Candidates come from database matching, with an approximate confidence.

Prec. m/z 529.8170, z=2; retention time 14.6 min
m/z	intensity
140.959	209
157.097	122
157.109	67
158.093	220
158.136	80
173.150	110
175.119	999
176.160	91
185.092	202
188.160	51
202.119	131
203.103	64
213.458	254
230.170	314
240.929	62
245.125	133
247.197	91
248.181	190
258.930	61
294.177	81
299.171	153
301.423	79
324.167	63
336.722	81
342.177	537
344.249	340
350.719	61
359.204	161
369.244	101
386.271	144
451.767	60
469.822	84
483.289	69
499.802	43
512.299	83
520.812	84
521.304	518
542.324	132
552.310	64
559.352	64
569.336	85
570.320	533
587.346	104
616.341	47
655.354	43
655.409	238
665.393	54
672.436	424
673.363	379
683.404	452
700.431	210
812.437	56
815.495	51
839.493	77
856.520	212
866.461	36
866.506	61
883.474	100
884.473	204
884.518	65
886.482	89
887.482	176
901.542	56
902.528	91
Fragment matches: [(175.12, "y1"), (342.18, "y3-NH3"), (570.32, "b4-NH3"), (521.30, "precursor-NH3^2"), (683.40, "b5-NH3"), (672.44, "a5"), (673.36, "y7"), (230.17, "whole tag"), (158.09, "y1-NH3"), (856.52, "a7"), (700.43, "b5"), (185.09, "internal-PS"), (359.20, "y3"), (386.27, "b1"), (245.13, "y2-NH3"), (157.10, "internal-PS-CO"), (587.35, "b4"), (569.34, "b4-H2O"), (520.81, "precursor-H2O^2"), (294.18, "b4^2"), (483.29, "b3-NH3"), (157.11, "y1-H2O"), (884.52, "b7"), (559.35, "a4"), (866.51, "b7-H2O"), (350.72, "b5^2"), (616.34, "y6"), (655.35, "y7-H2O")]
Candidate: (tmt)-RGGSLPSR, near certain, 99%
Modified residues: a TMT 6/10/11-plex tag on the N-terminus; Chemical formula: C41[13C]4H80N15[15N]O13; Calculated monoisotopic mass: 1057.6195 Da; Matched intensity: 62%; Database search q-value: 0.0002; Species: Mus musculus

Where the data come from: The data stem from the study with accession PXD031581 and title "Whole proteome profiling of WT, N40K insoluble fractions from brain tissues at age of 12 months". Organism: Mus musculus. Recorded for this sample: run type: fraction series; material: hippocampus; time: 12 months of age; extract: RIPA-insoluble fraction (8 M urea, 2% SDS); tmt mix: wild type and N40K transgenic; fraction: 30. Digestion: trypsin. The instrument in this experiment was Q Exactive HF; ions were fragmented by HCD.